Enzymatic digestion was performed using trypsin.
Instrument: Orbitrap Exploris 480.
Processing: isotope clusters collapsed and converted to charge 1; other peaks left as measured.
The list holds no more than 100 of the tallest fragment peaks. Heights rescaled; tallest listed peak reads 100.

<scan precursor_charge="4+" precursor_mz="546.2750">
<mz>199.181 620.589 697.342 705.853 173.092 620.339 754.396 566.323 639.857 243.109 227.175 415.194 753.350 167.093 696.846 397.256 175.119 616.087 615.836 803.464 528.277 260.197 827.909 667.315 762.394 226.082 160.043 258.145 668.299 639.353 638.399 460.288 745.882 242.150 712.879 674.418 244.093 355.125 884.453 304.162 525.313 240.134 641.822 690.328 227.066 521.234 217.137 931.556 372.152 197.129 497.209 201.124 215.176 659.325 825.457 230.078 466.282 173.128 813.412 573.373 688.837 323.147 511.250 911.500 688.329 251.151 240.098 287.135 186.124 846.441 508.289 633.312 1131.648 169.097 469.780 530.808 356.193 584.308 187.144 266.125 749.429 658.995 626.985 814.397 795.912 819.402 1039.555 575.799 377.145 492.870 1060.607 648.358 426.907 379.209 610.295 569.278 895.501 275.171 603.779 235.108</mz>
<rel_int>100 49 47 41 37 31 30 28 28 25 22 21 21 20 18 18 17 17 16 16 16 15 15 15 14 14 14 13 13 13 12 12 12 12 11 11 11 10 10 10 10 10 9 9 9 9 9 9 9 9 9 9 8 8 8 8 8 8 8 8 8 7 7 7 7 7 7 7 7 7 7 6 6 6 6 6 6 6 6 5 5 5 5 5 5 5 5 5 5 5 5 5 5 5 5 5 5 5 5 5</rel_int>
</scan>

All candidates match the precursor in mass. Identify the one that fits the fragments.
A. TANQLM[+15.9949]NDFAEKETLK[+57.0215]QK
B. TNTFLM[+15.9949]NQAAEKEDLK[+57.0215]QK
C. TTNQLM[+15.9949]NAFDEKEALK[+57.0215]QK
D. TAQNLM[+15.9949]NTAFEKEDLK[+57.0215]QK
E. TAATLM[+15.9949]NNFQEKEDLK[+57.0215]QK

Answer: A (TANQLM[+15.9949]NDFAEKETLK[+57.0215]QK).

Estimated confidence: highly likely
Labelled peaks: 173.092 [b2] | 258.145 [y2-NH3] | 275.171 [y2] | 287.135 [b3] | 356.193 [internal NQL] | 377.145 [internal NDF] | 415.194 [b4] | 426.907 [y10³⁺] | 460.288 [y3] | 466.282 [y7²⁺] | 511.250 [b5-NH3] | 528.277 [b5] | 530.808 [y8²⁺] | 566.323 [y9²⁺] | 573.373 [y4] | 639.857 [y10²⁺] | 674.418 [y5] | 745.882 [y12-NH3²⁺] | 754.396 [y12²⁺] | 795.912 [y13-CH4SO²⁺] | 803.464 [y6] | 819.402 [y13-NH3²⁺] | 827.909 [y13²⁺] | 884.453 [y14²⁺] | 931.556 [y7] | 1060.607 [y8] | 1131.648 [y9]